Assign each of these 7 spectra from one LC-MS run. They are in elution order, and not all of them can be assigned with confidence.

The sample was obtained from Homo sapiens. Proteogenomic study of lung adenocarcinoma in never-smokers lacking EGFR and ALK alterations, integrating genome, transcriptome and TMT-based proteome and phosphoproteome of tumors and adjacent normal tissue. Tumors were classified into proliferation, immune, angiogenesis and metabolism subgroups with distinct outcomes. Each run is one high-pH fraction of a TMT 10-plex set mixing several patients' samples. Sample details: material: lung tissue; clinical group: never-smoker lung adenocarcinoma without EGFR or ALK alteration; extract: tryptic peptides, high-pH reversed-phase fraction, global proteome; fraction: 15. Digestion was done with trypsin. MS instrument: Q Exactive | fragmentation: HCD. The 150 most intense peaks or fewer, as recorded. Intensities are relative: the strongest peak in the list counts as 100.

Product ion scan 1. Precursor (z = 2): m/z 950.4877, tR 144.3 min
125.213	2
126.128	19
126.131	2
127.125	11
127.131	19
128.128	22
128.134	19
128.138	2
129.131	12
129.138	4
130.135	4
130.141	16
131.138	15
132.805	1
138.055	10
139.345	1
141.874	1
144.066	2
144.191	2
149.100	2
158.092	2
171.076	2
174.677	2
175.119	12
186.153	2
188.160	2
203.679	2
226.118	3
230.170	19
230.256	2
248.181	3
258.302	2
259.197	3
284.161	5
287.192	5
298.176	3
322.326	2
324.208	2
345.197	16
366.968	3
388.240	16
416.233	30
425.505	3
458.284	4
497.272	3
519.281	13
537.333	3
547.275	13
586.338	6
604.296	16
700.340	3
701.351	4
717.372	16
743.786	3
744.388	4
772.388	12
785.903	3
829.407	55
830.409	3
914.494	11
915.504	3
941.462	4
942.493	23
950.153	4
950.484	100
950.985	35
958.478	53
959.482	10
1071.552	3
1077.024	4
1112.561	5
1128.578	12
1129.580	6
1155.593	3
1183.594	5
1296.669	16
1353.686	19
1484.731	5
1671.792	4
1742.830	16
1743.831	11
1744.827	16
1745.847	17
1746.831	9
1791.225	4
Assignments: 126.128 is reporter | 126.131 is reporter | 127.125 is reporter | 127.131 is reporter | 128.128 is reporter | 128.134 is reporter | 128.138 is reporter | 129.131 is reporter | 129.138 is reporter | 130.135 is reporter | 130.141 is reporter | 131.138 is reporter | 158.092 is y1-NH3+ | 171.076 is internal P(+15.99)G | 175.119 is y1+ | 226.118 is internal GPA | 230.170 is intact tag | 259.197 is a1+ | 284.161 is internal GIP(+15.99) | 287.192 is b1+ | 388.240 is a2+ | 416.233 is b2+ | 519.281 is a3+ | 547.275 is b3+ | 604.296 is b4+ | 700.340 is y7-NH3+ | 701.351 is b5+ | 717.372 is y7+ | 744.388 is a6+ | 772.388 is b6+ | 829.407 is b7+ | 830.409 is b7+ iso1 | 914.494 is a8+ | 915.504 is a8+ iso1 | 942.493 is b8+ | 950.484 is prec++ | 950.985 is prec++ iso1 | 958.478 is y10+ | 959.482 is y10+ iso1 | 1071.552 is y11+ | 1112.561 is b10+ | 1128.578 is y12+ | 1129.580 is y12+ iso1 | 1183.594 is b11+ | 1484.731 is y16+
Assignment: (+229.16)-GEMGPAGIP(+15.99)GAP(+15.99)GLMGAR, 0.45; (+229.16)-GEMGPAGIP(+15.99)GAPGLM(+15.99)GAR, 0.30; another sequence or form, 0.25
The fragments leave the site open.
Neutral mass: 1898.961 Da

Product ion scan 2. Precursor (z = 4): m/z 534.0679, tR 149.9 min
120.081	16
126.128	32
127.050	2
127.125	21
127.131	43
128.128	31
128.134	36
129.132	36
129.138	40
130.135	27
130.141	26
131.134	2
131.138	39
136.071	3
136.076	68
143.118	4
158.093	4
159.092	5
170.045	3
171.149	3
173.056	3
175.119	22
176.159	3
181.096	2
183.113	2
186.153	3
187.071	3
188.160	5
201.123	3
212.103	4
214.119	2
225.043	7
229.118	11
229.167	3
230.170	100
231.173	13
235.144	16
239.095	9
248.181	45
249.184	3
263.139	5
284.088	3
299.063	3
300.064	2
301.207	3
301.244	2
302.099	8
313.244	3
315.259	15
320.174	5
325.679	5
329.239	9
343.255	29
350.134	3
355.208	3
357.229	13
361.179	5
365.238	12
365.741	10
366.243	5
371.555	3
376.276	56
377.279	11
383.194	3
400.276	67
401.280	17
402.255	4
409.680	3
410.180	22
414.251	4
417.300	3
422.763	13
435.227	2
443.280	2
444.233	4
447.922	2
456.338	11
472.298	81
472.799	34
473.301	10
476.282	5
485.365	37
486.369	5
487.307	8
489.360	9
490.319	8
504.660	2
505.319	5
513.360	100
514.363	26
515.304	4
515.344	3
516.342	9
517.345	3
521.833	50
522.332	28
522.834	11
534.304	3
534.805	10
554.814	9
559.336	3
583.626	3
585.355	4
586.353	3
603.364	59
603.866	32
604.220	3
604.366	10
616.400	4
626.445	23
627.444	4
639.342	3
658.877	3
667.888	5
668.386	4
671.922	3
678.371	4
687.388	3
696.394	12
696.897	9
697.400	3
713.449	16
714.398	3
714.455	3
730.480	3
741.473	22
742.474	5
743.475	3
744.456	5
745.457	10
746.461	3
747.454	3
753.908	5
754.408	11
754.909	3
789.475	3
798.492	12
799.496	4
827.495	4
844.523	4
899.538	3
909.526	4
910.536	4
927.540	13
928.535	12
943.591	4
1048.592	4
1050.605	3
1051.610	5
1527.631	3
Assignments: 126.128 is reporter | 127.125 is reporter | 127.131 is reporter | 128.128 is reporter | 128.134 is reporter | 129.132 is reporter | 129.138 is reporter | 130.135 is reporter | 130.141 is reporter | 131.134 is reporter | 131.138 is reporter | 136.076 is Y immonium | 173.056 is internal DG | 187.071 is internal GE | 201.123 is internal ID-CO | 212.103 is internal NP | 214.119 is internal VN | 229.118 is internal ID | 230.170 is intact tag | 231.173 is intact tag iso1 | 235.144 is internal YV-CO | 263.139 is internal YV | 284.088 is internal DGE-H2O | 302.099 is internal DGE | 315.259 is a1+ | 343.255 is b1+ | 350.134 is internal GEY | 355.208 is internal PTR | 357.229 is y4-NH3++ | 376.276 is y1+ | 377.279 is y1+ iso1 | 400.276 is b2+ | 401.280 is b2+ iso1 | 414.251 is y5-NH3++ | 422.763 is y5++ | 472.298 is y6++ | 472.799 is y6++ iso1 | 473.301 is y6++ iso2 | 485.365 is a3+ | 486.369 is a3+ iso1 | 513.360 is b3+ | 514.363 is y2-H2O+ | 521.833 is y7++ | 522.332 is y7++ iso1 | 522.834 is y7++ iso2 | 603.364 is y8++ | 603.866 is y8++ iso1 | 604.366 is y8++ iso2 | 616.400 is y3-NH3+ | 626.445 is b4+ | 627.444 is b4+ iso1 | 658.877 is y9-H2O++ | 667.888 is y9++ | 668.386 is y9++ iso1 | 687.388 is y10-H2O++ | 696.394 is y10++ | 696.897 is y10++ iso1 | 697.400 is y10++ iso2 | 713.449 is y4-NH3+ | 714.455 is y4-NH3+ iso1 | 730.480 is y4+ | 741.473 is b5+ | 742.474 is b5+ iso1 | 743.475 is b5+ iso2 | 753.908 is y11++ | 754.408 is y11++ iso1 | 754.909 is y11++ iso2 | 798.492 is b6+ | 799.496 is b6+ iso1 | 827.495 is y5-NH3+ | 844.523 is y5+ | 899.538 is a7+ | 909.526 is b7-H2O+ | 910.536 is b7-H2O+ iso1 | 927.540 is b7+ | 928.535 is b7+ iso1 | 943.591 is y6+
Assignment: (+229.16)-IGIIDGEYVVNPTRK(+229.16) picked at isotope +1, 0.99
Calculated monoisotopic mass: 2131.2407 Da
Explained intensity: 78%
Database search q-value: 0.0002
Neutral mass: 2132.242 Da (M+1 peak)

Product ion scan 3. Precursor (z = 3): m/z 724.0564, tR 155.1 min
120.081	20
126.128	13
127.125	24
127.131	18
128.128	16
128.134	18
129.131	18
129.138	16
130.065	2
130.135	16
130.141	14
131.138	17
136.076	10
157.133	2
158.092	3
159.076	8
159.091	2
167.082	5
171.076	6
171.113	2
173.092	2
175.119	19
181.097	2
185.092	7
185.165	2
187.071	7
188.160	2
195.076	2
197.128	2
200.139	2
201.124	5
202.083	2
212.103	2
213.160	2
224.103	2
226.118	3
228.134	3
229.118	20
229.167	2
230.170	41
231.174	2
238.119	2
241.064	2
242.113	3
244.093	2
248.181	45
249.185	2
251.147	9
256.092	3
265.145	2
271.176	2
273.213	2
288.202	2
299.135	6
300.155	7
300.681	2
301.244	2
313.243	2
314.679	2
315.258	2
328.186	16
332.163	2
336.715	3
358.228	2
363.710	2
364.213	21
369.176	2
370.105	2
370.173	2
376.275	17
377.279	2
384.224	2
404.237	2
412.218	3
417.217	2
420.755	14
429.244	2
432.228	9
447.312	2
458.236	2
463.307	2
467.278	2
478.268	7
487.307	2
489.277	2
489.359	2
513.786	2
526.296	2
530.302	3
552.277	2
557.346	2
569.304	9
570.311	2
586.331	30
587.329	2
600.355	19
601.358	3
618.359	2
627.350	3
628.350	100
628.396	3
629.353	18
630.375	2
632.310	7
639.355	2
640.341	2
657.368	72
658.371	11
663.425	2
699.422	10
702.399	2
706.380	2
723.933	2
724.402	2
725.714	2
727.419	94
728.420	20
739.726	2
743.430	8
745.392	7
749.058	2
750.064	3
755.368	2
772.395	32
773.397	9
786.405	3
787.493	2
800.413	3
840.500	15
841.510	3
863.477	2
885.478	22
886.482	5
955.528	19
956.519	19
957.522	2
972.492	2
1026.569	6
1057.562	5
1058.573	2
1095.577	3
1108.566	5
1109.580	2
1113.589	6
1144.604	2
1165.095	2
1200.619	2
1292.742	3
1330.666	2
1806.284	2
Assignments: 126.128 is reporter | 127.125 is reporter | 127.131 is reporter | 128.128 is reporter | 128.134 is reporter | 129.131 is reporter | 129.138 is reporter | 130.135 is reporter | 130.141 is reporter | 131.138 is reporter | 158.092 is y1-NH3+ | 159.076 is internal AS | 167.082 is internal SP-H2O | 173.092 is internal TA | 175.119 is y1+ | 185.092 is internal SP | 185.165 is internal VI-CO | 187.071 is internal DA | 197.128 is internal PV | 200.139 is internal NL-CO | 201.124 is internal ID-CO | 202.083 is internal SN | 213.160 is internal VI | 228.134 is internal NL | 229.118 is internal ID | 230.170 is intact tag | 231.174 is intact tag iso1 | 271.176 is y2-NH3+ | 288.202 is y2+ | 299.135 is internal PSN | 300.155 is internal IDA | 328.186 is internal VID | 370.173 is internal APSN | 404.237 is a2+ | 412.218 is internal PSNL | 432.228 is b2+ | 489.277 is y4+ | 569.304 is y5-NH3+ | 570.311 is y5-NH3+ iso1 | 586.331 is y5+ | 587.329 is y5+ iso1 | 600.355 is a4+ | 601.358 is a4+ iso1 | 628.350 is b4+ | 629.353 is b4+ iso1 | 639.355 is y6-H2O+ | 640.341 is y6-NH3+ | 657.368 is y6+ | 658.371 is y6+ iso1 | 699.422 is a5+ | 727.419 is b5+ | 728.420 is b5+ iso1 | 755.368 is y7-NH3+ | 772.395 is y7+ | 773.397 is y7+ iso1 | 840.500 is b6+ | 841.510 is b6+ iso1 | 885.478 is y8+ | 886.482 is y8+ iso1 | 955.528 is b7+ | 1026.569 is b8+ | 1057.562 is y10+ | 1058.573 is y10+ iso1 | 1113.589 is b9+ | 1144.604 is y11+ | 1330.666 is y13+
Assignment: (+229.16)-S(+27.99)SPVVIDASTAIDAPSNLR, 0.45; (+229.16)-SS(+27.99)PVVIDASTAIDAPSNLR, 0.45
The fragments leave the site open.
Neutral mass: 2169.147 Da

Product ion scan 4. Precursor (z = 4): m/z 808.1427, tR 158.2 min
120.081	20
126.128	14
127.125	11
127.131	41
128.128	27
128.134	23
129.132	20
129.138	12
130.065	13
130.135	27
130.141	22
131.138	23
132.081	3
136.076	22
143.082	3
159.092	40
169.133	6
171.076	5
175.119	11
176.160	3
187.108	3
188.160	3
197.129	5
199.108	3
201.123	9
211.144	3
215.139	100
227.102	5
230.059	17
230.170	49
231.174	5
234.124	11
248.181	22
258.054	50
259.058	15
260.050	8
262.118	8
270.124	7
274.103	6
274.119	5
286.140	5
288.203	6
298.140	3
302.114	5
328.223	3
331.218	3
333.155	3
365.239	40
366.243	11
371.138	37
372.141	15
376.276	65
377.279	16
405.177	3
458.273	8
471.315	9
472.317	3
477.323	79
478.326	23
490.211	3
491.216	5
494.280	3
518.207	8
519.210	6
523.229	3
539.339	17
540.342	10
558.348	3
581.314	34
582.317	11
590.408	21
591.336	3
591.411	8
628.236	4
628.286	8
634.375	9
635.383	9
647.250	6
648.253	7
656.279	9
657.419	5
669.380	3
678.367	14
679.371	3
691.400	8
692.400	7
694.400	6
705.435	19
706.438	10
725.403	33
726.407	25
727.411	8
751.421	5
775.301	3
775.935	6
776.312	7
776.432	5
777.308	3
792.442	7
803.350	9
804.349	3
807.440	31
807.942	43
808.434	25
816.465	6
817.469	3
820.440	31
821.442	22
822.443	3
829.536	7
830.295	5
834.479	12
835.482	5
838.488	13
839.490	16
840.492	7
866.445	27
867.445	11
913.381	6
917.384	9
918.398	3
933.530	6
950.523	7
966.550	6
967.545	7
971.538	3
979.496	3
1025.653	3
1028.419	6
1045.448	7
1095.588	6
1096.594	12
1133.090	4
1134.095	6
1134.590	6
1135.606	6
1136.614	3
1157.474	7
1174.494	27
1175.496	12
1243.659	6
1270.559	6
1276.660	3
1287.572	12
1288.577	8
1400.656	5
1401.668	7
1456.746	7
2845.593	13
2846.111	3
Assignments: 126.128 is reporter | 127.125 is reporter | 127.131 is reporter | 128.128 is reporter | 128.134 is reporter | 129.132 is reporter | 129.138 is reporter | 130.135 is reporter | 130.141 is reporter | 131.138 is reporter | 136.076 is Y immonium | 159.092 is W immonium | 230.170 is intact tag | 231.174 is intact tag iso1 | 286.140 is internal LGD | 376.276 is y1+ | 377.279 is y1+ iso1 | 458.273 is y6-H2O++ | 477.323 is y2+ | 478.326 is y2+ iso1 | 581.314 is b3+ | 582.317 is b3+ iso1 | 590.408 is y3+ | 591.411 is y3+ iso1 | 694.400 is b4+ | 705.435 is y4+ | 706.438 is y4+ iso1 | 751.421 is b5+ | 816.465 is y5-H2O+ | 817.469 is y5-H2O+ iso1 | 834.479 is y5+ | 835.482 is y5+ iso1 | 866.445 is b6+ | 867.445 is b6+ iso1
Assignment: (+229.16)-STYLGDWYSVNWM(+15.99)EDSDVEDLTK(+229.16) picked at isotope +2, 0.70; (+229.16)-STYLGDWYSVNW(+15.99)MEDSDVEDLTK(+229.16) picked at isotope +2, 0.10; (+229.16)-STYLGDW(+15.99)YSVNWMEDSDVEDLTK(+229.16) picked at isotope +2, 0.05; another sequence or form, 0.15
The fragments leave the site open.
Neutral mass: 3228.542 Da (M+2 peak)

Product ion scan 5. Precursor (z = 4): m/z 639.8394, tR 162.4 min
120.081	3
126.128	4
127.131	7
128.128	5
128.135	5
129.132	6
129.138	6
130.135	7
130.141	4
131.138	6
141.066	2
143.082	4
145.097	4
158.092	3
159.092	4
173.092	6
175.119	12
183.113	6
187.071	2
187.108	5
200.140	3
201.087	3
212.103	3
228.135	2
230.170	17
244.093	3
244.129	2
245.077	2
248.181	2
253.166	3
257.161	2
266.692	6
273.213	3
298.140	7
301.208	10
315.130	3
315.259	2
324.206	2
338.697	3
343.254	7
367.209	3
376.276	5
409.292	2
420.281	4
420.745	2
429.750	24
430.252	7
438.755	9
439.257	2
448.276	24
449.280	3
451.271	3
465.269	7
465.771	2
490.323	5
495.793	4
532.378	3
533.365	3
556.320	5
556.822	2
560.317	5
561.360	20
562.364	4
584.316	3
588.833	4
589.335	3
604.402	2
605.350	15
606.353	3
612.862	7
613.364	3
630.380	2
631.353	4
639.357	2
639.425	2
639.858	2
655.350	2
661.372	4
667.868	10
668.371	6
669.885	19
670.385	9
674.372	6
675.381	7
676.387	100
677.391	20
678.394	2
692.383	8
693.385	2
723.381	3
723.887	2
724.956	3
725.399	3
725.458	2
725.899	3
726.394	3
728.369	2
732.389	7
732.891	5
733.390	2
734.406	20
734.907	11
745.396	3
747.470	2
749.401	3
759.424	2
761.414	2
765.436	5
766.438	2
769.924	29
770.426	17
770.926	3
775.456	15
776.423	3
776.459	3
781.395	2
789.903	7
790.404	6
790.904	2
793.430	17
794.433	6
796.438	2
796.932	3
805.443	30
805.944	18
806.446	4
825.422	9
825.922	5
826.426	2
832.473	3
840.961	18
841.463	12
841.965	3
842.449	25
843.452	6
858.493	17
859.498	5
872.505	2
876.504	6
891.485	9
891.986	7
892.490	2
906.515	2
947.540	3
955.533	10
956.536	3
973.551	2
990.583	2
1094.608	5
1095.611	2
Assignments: 120.081 is F immonium | 126.128 is reporter | 127.131 is reporter | 128.128 is reporter | 128.135 is reporter | 129.132 is reporter | 129.138 is reporter | 130.135 is reporter | 130.141 is reporter | 131.138 is reporter | 159.092 is W immonium | 230.170 is intact tag | 266.692 is y2++ | 315.259 is a1+ | 324.206 is y3++ | 343.254 is b1+ | 376.276 is y1+ | 490.323 is b2+ | 495.793 is y6++ | 532.378 is y2+ | 588.833 is y7++ | 589.335 is y7++ iso1 | 605.350 is b3+ | 606.353 is b3+ iso1 | 630.380 is y3-NH3+ | 667.868 is y9++ | 668.371 is y9++ iso1 | 674.372 is b4-H2O+ | 675.381 is b4-H2O+ iso1 | 692.383 is b4+ | 693.385 is b4+ iso1 | 723.381 is y10-H2O++ | 723.887 is y10-H2O++ iso1 | 732.389 is y10++ | 732.891 is y10++ iso1 | 733.390 is y10++ iso2 | 759.424 is y4-NH3+ | 765.436 is a5+ | 766.438 is a5+ iso1 | 781.395 is y11-NH3++ | 789.903 is y11++ | 790.404 is y11++ iso1 | 790.904 is y11++ iso2 | 793.430 is b5+ | 794.433 is b5+ iso1 | 825.422 is y12++ | 825.922 is y12++ iso1 | 826.426 is y12++ iso2 | 872.505 is y5-NH3+ | 906.515 is b6+ | 973.551 is y6-NH3+ | 990.583 is y6+
Assignment: (+229.16)-LFDSTIADEGTWTLEDRK(+229.16) picked at isotope +1, 0.99
Calculated monoisotopic mass: 2554.3321 Da
Explained intensity: 27%
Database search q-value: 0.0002
Neutral mass: 2555.328 Da (M+1 peak)

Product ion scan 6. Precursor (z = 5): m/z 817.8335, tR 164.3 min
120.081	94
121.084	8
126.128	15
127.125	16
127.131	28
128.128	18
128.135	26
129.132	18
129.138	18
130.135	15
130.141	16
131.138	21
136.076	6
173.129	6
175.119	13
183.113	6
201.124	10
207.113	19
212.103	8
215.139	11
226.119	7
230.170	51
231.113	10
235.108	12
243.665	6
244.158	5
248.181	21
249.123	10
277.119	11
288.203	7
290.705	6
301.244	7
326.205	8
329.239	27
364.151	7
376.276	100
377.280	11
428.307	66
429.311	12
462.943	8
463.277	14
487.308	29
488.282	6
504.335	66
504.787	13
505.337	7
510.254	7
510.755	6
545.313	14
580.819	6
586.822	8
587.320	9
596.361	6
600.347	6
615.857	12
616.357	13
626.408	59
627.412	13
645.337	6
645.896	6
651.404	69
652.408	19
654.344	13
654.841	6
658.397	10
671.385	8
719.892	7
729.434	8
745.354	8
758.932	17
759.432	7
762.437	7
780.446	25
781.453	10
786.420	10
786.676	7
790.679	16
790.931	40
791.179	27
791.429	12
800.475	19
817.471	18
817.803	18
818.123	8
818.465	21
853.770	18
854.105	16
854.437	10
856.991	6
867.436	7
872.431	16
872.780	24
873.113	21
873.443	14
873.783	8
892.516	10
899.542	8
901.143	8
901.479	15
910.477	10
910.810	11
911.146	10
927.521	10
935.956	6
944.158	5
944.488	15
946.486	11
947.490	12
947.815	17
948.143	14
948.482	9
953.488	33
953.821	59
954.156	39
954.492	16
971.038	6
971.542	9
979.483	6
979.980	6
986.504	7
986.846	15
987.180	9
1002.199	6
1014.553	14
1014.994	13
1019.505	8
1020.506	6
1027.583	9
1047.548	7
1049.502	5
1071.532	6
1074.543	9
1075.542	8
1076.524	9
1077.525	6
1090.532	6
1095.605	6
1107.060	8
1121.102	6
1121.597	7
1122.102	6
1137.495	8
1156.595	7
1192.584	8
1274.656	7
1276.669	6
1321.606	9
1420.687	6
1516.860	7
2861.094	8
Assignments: 120.081 is F immonium | 121.084 is F immonium iso1 | 126.128 is reporter | 127.125 is reporter | 127.131 is reporter | 128.128 is reporter | 128.135 is reporter | 129.132 is reporter | 129.138 is reporter | 130.135 is reporter | 130.141 is reporter | 131.138 is reporter | 173.129 is internal LS-CO | 183.113 is internal LS-H2O | 201.124 is internal LS | 207.113 is internal SF-CO | 212.103 is internal PN | 230.170 is intact tag | 235.108 is internal SF | 244.158 is y2-NH3++ | 249.123 is internal FE-CO | 277.119 is internal FE | 301.244 is a1+ | 326.205 is y3++ | 329.239 is b1+ | 364.151 is internal SFE | 376.276 is y1+ | 377.280 is y1+ iso1 | 428.307 is b2+ | 429.311 is b2+ iso1 | 487.308 is y2-NH3+ | 504.335 is y2+ | 505.337 is y2+ iso1 | 626.408 is b4+ | 627.412 is b4+ iso1 | 651.404 is y3+ | 652.408 is y3+ iso1 | 762.437 is y4-H2O+ | 780.446 is y4+ | 781.453 is y4+ iso1 | 853.770 is b22+++ | 854.105 is b22+++ iso1 | 854.437 is b22+++ iso2 | 872.780 is b23+++ | 873.113 is b23+++ iso1 | 873.443 is b23+++ iso2 | 873.783 is b23+++ iso3 | 910.477 is b24+++ | 910.810 is b24+++ iso1 | 911.146 is b24+++ iso2 | 927.521 is y5+ | 953.488 is b25+++ | 953.821 is b25+++ iso1 | 954.156 is b25+++ iso2 | 954.492 is b25+++ iso3 | 986.504 is b26+++ | 986.846 is b26+++ iso1 | 987.180 is b26+++ iso2 | 1014.553 is y6+ | 1095.605 is b9+ | 1121.102 is b19-NH3++ | 1121.597 is b19-NH3++ iso1 | 1122.102 is b19-NH3++ iso2
Assignment: (+229.16)-VVPTPNNGSTELVALHRNEGEDGLEVLSFEFQK(+229.16) picked at isotope +1, 0.80; (+229.16)-VVPTPNNGSTELVALHRN(+0.98)EGEDGLEVLSFEFQK(+229.16), 0.10
The 1 Da shift has two readings: isotope or deamidation.
Neutral mass: 4084.131 Da (M+1 peak)

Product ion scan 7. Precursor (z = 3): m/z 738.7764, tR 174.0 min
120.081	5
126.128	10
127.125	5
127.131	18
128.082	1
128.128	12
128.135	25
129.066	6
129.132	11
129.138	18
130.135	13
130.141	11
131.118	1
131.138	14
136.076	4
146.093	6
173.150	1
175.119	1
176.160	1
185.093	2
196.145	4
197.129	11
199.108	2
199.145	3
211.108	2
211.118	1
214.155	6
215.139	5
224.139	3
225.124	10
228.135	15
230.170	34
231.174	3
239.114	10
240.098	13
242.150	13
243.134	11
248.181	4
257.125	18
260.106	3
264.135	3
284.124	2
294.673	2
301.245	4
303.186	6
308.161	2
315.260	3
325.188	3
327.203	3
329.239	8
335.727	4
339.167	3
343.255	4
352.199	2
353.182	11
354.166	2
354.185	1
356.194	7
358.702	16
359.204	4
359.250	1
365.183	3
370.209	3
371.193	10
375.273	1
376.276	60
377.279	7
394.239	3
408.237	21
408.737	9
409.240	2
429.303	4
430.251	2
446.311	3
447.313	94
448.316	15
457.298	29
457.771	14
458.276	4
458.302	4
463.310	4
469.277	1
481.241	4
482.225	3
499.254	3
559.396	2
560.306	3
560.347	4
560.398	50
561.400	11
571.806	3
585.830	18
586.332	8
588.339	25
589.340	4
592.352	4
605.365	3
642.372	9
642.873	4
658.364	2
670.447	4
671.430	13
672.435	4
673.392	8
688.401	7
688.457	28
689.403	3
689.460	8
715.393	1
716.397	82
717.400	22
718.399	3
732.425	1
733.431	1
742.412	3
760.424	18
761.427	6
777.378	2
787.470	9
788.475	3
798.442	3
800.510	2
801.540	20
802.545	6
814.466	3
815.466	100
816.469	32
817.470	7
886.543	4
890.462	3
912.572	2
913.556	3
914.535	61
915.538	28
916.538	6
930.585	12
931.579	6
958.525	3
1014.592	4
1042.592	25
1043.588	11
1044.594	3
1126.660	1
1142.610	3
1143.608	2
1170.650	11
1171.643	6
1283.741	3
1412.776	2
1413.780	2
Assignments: 126.128 is reporter | 127.125 is reporter | 127.131 is reporter | 128.128 is reporter | 128.135 is reporter | 129.132 is reporter | 129.138 is reporter | 130.135 is reporter | 130.141 is reporter | 131.138 is reporter | 199.145 is internal VV | 214.155 is internal QL-CO | 215.139 is internal LE-CO | 225.124 is internal LE-H2O | 228.135 is internal QV | 230.170 is intact tag | 231.174 is intact tag iso1 | 242.150 is internal QL | 243.134 is internal LE | 257.125 is internal QQ | 260.106 is internal QM | 301.245 is a1+ | 327.203 is internal QVV | 329.239 is b1+ | 353.182 is internal QLE-H2O | 354.185 is internal QLE-H2O iso1 | 356.194 is internal VQQ | 359.250 is y1-NH3+ | 370.209 is internal QQL | 371.193 is internal QLE | 376.276 is y1+ | 377.279 is y1+ iso1 | 429.303 is a2+ | 447.313 is y2+ | 448.316 is y2+ iso1 | 457.298 is b2+ | 458.302 is b2+ iso1 | 469.277 is internal VQQL | 499.254 is internal QQLE | 560.347 is a3+ | 560.398 is y3+ | 561.400 is y3+ iso1 | 588.339 is b3+ | 589.340 is b3+ iso1 | 670.447 is y4-H2O+ | 671.430 is y4-NH3+ | 672.435 is y4-NH3+ iso1 | 688.401 is a4+ | 688.457 is y4+ | 689.403 is a4+ iso1 | 689.460 is y4+ iso1 | 716.397 is b4+ | 717.400 is b4+ iso1 | 718.399 is b4+ iso2 | 787.470 is a5+ | 788.475 is a5+ iso1 | 798.442 is b5-NH3+ | 801.540 is y5+ | 802.545 is y5+ iso1 | 815.466 is b5+ | 816.469 is b5+ iso1 | 817.470 is b5+ iso2 | 886.543 is a6+ | 912.572 is y6-H2O+ | 913.556 is y6-NH3+ | 914.535 is b6+ | 915.538 is b6+ iso1 | 916.538 is b6+ iso2 | 930.585 is y6+ | 1014.592 is a7+ | 1042.592 is b7+ | 1043.588 is b7+ iso1 | 1044.594 is b7+ iso2 | 1170.650 is b8+ | 1283.741 is b9+ | 1412.776 is b10+ | 1413.780 is b10+ iso1
Assignment: (+229.16)-VQMQVVQQLELQLAK(+229.16) picked at isotope +1, 0.50; (+229.16)-VQMQVVQQLEIQLAK(+229.16) picked at isotope +1, 0.50
Leucine and isoleucine cannot be told apart here.
Neutral mass: 2213.307 Da (M+1 peak)